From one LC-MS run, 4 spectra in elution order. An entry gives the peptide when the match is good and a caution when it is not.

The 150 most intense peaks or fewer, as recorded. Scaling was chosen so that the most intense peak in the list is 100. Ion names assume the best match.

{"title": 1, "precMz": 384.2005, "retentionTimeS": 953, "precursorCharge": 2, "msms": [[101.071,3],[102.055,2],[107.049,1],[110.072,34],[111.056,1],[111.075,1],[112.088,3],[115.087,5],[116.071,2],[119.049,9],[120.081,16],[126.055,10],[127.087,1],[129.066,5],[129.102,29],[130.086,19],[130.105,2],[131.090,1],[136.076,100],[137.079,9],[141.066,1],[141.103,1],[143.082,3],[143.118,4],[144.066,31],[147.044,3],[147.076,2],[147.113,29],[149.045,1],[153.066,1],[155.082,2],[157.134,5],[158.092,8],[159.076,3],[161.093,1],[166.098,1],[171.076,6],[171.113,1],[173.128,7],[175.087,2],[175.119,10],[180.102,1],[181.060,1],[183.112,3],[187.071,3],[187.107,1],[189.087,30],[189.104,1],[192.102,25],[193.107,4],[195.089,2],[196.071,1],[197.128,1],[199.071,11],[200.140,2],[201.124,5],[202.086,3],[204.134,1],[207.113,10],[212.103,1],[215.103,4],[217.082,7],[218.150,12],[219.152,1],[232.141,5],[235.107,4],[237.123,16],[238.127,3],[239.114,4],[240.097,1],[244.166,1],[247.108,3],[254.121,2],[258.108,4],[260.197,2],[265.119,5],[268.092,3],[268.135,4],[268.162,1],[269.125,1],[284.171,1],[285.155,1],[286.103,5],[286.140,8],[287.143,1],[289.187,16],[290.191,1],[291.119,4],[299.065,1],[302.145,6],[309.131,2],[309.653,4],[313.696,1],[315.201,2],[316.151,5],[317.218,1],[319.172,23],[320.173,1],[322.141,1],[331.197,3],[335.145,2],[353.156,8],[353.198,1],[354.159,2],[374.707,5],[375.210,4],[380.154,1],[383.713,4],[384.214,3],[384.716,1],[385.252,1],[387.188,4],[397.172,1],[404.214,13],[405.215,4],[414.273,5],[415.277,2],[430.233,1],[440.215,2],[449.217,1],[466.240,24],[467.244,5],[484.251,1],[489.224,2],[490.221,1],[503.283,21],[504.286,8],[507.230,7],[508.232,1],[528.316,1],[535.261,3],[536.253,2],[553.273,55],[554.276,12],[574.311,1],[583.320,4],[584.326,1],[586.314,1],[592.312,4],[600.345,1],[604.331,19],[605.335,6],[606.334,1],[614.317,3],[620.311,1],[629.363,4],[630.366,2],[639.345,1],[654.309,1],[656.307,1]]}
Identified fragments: 147.11 is y1 | 218.15 is y2 | 289.19 is y3 | 404.21 is y4 | 503.28 is y5 | 604.33 is y6 | 265.12 is b2 | 129.10 is y1-H2O | 130.09 is y1-NH3 | 200.14 is y2-H2O | 201.12 is y2-NH3 | 387.19 is y4-NH3 | 586.31 is y6-H2O | 247.11 is b2-H2O | 237.12 is a2 | 258.11 is int. DAA | 286.14 is int. VDA | 316.15 is int. TVD | 136.08 is Imm-Y | 130.11 is y1-H2O isotope | 131.09 is y1-NH3 isotope | 137.08 is Imm-Y isotope | 219.15 is y2 isotope | 238.13 is a2 isotope | 287.14 is int. VDA isotope | 290.19 is y3 isotope | 405.22 is y4 isotope | 504.29 is y5 isotope | 605.34 is y6 isotope | 606.33 is y6 2nd isotope
Candidate: YTVDAAK
Confidence: strong
Close rivals: none close
Precursor neutral mass: 766.386 Da

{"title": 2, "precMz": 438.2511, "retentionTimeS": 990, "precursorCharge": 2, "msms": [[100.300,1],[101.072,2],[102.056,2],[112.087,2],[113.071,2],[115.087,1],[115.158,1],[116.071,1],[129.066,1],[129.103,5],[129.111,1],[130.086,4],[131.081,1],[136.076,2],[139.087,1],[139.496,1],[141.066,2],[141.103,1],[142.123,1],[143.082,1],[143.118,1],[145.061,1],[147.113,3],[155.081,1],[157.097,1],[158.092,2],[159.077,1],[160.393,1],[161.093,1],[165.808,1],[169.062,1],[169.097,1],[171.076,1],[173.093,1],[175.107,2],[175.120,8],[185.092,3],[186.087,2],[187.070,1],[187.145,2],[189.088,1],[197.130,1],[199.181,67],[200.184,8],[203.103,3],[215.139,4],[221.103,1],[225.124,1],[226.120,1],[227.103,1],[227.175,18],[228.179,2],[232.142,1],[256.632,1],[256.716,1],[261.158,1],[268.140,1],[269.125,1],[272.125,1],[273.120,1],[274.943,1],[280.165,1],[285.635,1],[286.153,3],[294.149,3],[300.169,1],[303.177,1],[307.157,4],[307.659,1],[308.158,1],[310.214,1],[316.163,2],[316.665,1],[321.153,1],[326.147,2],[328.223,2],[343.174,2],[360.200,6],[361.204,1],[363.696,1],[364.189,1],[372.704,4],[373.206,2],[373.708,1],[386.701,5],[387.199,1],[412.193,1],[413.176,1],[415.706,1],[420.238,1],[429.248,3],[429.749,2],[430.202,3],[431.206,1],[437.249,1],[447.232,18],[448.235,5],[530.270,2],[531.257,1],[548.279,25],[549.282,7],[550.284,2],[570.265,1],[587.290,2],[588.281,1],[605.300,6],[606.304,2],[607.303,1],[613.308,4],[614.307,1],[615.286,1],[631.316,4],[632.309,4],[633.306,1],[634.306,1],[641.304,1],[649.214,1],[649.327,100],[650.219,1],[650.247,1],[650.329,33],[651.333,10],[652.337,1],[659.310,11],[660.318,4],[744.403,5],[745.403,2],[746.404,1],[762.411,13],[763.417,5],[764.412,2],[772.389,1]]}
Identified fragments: 175.12 is y1 | 303.18 is y2 | 360.20 is y3 | 447.23 is y4 | 548.28 is y5 | 649.33 is y6 | 762.41 is y7 | 227.18 is b2 | 328.22 is b3 | 158.09 is y1-NH3 | 286.15 is y2-NH3 | 343.17 is y3-NH3 | 430.20 is y4-NH3 | 530.27 is y5-H2O | 531.26 is y5-NH3 | 631.32 is y6-H2O | 316.16 is y6-H2O^2+ | 744.40 is y7-H2O | 372.70 is y7-H2O^2+ | 310.21 is b3-H2O | 199.18 is a2 | 429.25 is parent-H2O^2+ | 145.06 is int. SG | 161.09 is int. TS-CO | 171.08 is int. TS-H2O | 175.11 is int. TT-CO | 185.09 is int. TT-H2O | 186.09 is int. GQ | 187.15 is int. LT-CO | 189.09 is int. TS | 197.13 is int. LT-H2O | 203.10 is int. TT | 215.14 is int. LT | 273.12 is int. SGQ | 101.07 is Imm-Q | 112.09 is Imm-R-NH3 | 200.18 is a2 isotope | 228.18 is b2 isotope | 316.67 is y6-H2O^2+ isotope | 361.20 is y3 isotope | 373.21 is y7-H2O^2+ isotope | 373.71 is y7-H2O^2+ 2nd isotope | 429.75 is parent-H2O^2+ isotope | 431.21 is y4-NH3 isotope | 448.24 is y4 isotope | 549.28 is y5 isotope | 550.28 is y5 2nd isotope | 650.33 is y6 isotope | 651.33 is y6 2nd isotope | 652.34 is y6 3rd isotope | 745.40 is y7-H2O isotope | 746.40 is y7-H2O 2nd isotope | 763.42 is y7 isotope
Candidate: LLTTSGQR
Confidence: very strong
Close rivals: none close
Precursor neutral mass: 874.488 Da

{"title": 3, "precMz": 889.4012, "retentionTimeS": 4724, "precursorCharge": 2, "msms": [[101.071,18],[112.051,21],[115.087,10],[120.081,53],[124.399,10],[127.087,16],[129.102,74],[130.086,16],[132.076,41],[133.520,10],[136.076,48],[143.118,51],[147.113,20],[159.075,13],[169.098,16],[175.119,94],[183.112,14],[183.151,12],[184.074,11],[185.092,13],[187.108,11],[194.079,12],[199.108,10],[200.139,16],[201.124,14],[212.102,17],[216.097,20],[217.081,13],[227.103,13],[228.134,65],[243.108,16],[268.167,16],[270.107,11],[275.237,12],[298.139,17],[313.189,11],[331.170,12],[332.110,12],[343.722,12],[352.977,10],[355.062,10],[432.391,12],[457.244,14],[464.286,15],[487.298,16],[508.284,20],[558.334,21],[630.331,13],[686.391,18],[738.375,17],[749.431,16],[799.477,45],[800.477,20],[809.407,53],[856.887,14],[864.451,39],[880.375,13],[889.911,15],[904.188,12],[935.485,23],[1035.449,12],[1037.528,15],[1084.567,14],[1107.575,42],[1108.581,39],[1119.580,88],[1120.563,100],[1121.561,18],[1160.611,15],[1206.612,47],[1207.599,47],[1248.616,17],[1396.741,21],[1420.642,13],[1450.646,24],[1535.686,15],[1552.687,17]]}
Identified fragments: 175.12 is y1 | 487.30 is y4 | 749.43 is y6 | 864.45 is y7 | 935.49 is y8 | 1248.62 is y11 | 1420.64 is y13 | 1535.69 is y14 | 243.11 is b2 | 101.07 is Imm-Q | 136.08 is Imm-Y
Candidate: NQDDGPDTADYVNVVR
Confidence: strong
Close rivals: none close
Precursor neutral mass: 1776.788 Da

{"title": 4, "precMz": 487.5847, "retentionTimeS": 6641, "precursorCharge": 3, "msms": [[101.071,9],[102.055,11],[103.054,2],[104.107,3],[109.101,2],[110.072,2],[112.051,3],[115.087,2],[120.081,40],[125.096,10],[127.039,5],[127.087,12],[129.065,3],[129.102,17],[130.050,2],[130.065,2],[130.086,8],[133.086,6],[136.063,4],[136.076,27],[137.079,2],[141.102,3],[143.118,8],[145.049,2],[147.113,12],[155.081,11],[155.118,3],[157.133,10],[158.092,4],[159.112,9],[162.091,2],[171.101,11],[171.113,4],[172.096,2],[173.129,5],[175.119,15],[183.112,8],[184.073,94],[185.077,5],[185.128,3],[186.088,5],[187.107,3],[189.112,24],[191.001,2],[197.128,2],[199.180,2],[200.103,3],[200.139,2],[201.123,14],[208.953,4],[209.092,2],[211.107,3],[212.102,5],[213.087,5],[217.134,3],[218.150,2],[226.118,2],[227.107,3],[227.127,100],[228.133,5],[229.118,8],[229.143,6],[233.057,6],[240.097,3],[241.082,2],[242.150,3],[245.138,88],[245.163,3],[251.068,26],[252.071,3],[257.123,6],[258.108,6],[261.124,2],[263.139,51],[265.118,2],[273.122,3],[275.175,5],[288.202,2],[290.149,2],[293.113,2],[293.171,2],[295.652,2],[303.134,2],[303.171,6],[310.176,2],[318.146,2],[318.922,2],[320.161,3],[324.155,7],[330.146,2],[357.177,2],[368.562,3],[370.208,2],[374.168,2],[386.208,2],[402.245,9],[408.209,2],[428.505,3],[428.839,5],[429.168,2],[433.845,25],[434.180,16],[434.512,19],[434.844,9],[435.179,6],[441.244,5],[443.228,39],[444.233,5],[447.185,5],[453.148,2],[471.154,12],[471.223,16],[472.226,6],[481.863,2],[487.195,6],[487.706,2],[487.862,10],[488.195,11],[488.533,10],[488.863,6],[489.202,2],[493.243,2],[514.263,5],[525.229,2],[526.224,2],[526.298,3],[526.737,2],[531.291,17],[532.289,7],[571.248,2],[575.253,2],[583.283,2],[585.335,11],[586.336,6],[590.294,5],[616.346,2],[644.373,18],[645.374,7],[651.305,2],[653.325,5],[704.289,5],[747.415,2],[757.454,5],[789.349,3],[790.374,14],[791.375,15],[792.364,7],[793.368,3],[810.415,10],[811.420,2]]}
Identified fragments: none made
Candidate: none found
Precursor neutral mass: 1459.732 Da

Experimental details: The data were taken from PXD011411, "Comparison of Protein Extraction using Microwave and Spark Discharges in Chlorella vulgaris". The sample comes from Chlorella vulgaris. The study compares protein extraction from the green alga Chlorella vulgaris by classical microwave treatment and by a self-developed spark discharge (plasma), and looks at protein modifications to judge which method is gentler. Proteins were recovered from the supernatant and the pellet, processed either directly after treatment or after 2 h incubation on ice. Recorded for this sample: material: whole cells; treatment: spark discharge; extract: pellet; time: directly processed. enzyme=trypsin. Instrument: Q Exactive (fragmentation by HCD).